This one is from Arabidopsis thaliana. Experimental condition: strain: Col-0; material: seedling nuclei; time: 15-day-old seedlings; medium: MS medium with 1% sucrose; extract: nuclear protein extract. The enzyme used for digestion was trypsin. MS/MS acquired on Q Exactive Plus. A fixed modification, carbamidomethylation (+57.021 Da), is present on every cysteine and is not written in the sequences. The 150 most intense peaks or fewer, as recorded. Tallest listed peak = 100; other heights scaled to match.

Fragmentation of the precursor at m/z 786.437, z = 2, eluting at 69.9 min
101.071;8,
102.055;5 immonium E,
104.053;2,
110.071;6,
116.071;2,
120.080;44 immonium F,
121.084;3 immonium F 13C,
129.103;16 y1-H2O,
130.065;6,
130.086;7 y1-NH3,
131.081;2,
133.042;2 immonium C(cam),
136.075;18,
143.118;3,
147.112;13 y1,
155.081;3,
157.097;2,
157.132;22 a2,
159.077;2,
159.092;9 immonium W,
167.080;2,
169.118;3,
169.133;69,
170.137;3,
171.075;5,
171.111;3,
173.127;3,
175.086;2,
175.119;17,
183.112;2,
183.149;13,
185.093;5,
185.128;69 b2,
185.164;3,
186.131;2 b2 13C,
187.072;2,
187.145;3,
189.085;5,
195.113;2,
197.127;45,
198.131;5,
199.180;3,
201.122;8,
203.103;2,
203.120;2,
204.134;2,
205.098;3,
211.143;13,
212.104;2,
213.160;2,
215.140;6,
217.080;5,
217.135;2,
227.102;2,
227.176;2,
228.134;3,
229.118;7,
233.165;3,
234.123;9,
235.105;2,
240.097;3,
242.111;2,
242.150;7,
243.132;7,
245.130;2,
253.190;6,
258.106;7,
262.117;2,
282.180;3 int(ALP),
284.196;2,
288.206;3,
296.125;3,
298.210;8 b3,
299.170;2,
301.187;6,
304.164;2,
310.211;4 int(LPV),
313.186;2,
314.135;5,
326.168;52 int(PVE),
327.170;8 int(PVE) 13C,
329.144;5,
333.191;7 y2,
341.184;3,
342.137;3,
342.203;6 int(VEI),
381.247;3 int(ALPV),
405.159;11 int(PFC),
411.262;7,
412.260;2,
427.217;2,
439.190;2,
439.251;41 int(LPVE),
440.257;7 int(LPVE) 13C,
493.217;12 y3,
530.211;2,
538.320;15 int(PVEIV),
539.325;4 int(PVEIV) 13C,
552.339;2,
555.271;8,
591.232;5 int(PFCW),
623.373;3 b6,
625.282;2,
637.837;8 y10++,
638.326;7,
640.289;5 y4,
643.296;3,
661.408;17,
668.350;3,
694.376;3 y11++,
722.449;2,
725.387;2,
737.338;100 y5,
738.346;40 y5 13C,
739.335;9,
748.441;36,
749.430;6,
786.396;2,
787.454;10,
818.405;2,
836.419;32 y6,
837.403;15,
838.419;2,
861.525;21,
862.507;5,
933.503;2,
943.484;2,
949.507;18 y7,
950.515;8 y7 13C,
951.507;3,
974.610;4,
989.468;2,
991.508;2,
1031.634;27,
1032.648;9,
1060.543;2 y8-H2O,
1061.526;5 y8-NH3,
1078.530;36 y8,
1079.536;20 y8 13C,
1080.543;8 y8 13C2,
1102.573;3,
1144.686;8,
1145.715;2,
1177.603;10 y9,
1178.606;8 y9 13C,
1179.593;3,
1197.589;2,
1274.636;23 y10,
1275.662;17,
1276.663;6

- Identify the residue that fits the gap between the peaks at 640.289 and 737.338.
  A difference of 97.049 is observed; it matches proline (P), residue mass 97.053.

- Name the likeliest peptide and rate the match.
  1. LALPVEIVPFCWK - 0.99